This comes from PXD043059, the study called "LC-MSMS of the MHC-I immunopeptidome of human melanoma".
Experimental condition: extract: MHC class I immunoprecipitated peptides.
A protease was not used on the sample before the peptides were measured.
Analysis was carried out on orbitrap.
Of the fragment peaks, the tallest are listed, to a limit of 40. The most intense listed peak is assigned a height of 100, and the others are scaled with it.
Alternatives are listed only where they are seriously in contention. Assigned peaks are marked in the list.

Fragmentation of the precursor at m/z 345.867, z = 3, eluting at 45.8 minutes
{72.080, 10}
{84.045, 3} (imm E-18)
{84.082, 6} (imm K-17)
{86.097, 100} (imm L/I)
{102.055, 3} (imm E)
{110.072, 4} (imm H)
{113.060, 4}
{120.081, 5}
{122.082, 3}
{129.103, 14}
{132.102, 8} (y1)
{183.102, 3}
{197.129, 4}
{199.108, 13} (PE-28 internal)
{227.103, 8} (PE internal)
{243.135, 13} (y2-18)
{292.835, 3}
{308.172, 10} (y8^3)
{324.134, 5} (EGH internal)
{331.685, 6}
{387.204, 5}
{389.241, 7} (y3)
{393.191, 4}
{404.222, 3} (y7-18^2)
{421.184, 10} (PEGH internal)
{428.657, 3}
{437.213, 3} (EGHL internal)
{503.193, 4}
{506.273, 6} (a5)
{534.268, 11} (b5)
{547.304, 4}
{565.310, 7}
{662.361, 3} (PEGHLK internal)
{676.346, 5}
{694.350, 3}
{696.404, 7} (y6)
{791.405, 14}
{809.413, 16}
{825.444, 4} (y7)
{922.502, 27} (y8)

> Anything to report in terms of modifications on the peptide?
No, none.

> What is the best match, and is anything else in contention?
LPEGHLKEL
Est. probability: 0.99